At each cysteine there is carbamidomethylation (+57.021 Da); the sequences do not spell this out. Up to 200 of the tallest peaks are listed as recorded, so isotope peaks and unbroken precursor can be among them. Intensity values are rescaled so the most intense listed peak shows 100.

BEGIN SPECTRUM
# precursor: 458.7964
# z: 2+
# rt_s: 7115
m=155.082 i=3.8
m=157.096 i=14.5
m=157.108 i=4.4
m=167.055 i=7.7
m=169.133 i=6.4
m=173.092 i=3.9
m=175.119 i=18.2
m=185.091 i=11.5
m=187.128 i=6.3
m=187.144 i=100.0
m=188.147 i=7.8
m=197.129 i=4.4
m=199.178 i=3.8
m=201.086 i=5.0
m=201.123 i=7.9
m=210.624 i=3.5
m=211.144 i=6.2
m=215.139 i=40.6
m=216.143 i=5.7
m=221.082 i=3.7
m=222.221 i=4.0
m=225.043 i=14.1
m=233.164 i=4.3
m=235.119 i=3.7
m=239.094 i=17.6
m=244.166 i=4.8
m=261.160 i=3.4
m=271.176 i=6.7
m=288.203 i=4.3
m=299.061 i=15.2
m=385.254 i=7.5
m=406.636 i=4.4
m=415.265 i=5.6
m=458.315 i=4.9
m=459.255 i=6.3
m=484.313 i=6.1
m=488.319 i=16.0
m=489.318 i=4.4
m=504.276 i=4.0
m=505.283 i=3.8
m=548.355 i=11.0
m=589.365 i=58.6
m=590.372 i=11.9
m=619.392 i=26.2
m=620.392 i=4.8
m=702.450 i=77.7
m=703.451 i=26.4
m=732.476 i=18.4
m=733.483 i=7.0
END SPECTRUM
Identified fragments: 175.119 = y1+ +R | 288.203 = y2+ +L | 488.319 = y4+ +SL | 589.365 = y5+ +T | 702.450 = y6+ +I | 215.139 = b2+ +TL | 157.108 = y1-H2O+ | 271.176 = y2-NH3+ | 197.129 = b2-H2O+ | 187.144 = a2+ | 201.123 = int(SL) | 188.147 = a2+ isotope | 216.143 = b2+ isotope | 489.318 = y4+ isotope | 590.372 = y5+ isotope | 703.451 = y6+ isotope
Rank 1: TLITSLLR
Probability: 99%
Mods: none | Elemental formula: C41H77N11O12 | Theoretical neutral mass: 915.5753 Da | Precursor mass error: +3.2 ppm | Explained intensity: 61% | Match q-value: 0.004 | From protein: Phenylalanine--tRNA ligase beta subunit (pheT, O67620) | Organism: Aquifex aeolicus | Precursor neutral mass: 915.578 Da | Cleavage: one end was not made by the enzyme | Order not fixed by the main ion series: T1-L2, S5-L6

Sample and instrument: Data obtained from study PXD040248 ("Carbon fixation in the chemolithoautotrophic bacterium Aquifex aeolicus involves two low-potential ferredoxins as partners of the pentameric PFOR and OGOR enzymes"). Taxonomy: Aquifex aeolicus. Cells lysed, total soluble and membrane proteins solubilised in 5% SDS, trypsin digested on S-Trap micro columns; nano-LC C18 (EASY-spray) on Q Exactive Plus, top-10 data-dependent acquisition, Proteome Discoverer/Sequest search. Conditions of this sample: strain: VF5; material: cells; medium: SME mineral medium with thiosulfate under H2/CO2; time: late exponential phase; extract: total protein extract (5% SDS), S-Trap digestion. enzyme=trypsin. Fragmentation technique: HCD.